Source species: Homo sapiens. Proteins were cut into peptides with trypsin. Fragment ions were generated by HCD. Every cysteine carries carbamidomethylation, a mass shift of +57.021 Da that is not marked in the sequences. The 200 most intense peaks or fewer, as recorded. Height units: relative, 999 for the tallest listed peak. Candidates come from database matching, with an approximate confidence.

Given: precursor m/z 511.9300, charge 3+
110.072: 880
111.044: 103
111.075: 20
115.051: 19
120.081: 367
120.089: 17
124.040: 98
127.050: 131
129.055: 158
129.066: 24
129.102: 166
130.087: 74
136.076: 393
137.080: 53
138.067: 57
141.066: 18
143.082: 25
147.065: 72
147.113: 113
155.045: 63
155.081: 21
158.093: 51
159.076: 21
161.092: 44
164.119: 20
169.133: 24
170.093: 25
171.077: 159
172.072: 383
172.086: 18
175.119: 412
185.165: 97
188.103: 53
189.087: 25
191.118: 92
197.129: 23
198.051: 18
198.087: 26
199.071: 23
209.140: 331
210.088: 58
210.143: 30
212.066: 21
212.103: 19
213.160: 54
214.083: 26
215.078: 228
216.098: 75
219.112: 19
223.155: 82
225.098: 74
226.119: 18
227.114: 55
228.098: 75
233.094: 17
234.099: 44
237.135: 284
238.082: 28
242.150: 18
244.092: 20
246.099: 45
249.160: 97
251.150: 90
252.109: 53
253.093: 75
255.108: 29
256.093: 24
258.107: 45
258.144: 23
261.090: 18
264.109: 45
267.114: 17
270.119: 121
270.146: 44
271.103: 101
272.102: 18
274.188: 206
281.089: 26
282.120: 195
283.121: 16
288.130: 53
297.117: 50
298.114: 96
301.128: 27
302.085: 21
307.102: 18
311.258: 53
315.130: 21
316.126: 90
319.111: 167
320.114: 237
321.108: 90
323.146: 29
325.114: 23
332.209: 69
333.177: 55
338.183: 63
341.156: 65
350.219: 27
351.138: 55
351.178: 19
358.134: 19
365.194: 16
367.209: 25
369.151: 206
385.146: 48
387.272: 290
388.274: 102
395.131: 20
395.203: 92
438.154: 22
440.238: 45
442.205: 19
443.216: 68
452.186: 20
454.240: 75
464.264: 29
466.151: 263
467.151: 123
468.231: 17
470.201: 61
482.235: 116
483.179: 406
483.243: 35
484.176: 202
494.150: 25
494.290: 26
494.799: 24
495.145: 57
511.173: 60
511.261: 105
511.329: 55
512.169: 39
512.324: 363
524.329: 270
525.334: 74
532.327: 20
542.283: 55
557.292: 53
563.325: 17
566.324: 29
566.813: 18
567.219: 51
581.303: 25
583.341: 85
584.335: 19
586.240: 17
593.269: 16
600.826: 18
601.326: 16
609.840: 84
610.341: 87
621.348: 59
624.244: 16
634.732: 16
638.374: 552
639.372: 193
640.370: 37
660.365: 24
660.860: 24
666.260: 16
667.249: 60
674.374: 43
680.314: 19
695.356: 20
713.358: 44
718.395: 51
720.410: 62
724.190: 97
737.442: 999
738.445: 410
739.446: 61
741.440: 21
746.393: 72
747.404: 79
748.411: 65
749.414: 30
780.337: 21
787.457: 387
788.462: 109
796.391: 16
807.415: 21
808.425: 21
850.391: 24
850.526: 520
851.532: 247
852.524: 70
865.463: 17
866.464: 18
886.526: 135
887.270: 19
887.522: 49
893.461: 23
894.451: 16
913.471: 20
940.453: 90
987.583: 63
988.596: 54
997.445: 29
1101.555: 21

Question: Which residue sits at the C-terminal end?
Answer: Residue: arginine (R).

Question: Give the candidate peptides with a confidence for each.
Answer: [Carbamyl]-GNTSGSHIVNHLVR
Certainty: 0.90

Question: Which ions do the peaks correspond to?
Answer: 175.119 y(1), 274.188 y(2), 387.272 y(3), 524.329 y(4), 638.374 y(5), 737.442 y(6), 850.526 y(7), 987.583 y(8), 566.324 y(10)++, 609.840 y(11)++, 660.365 y(12)++, 215.078 b(2), 316.126 b(3), 158.093 y(1)-NH3, 621.348 y(5)-NH3, 720.410 y(6)-NH3, 198.051 b(2)-NH3, 298.114 b(3)-H2O, 385.146 b(4)-H2O, 666.260 b(7)-H2O, 667.249 b(7)-NH3, 288.130 a(3), 264.109 int GSH-H2O, 282.120 int GSH, 338.183 int SHI, 350.219 int HIV, 351.178 int VNH, 365.194 int NHL, 369.151 int SGSH, 395.203 int GSHI, 464.264 int HIVN, 110.072 immonium H, 111.075 immonium H isotope, 283.121 int GSH isotope, 388.274 y(3) isotope, 525.334 y(4) isotope, 610.341 y(11)++ isotope, 639.372 y(5) isotope, 640.370 y(5) 2nd isotope, 738.445 y(6) isotope, 739.446 y(6) 2nd isotope, 851.532 y(7) isotope

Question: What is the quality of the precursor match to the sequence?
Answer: Referenced to the computed m/z of 511.9342, the error is -8.2 ppm.

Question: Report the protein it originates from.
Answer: Regulator of nonsense transcripts 1 (UPF1, Q92900), residues 149 to 162.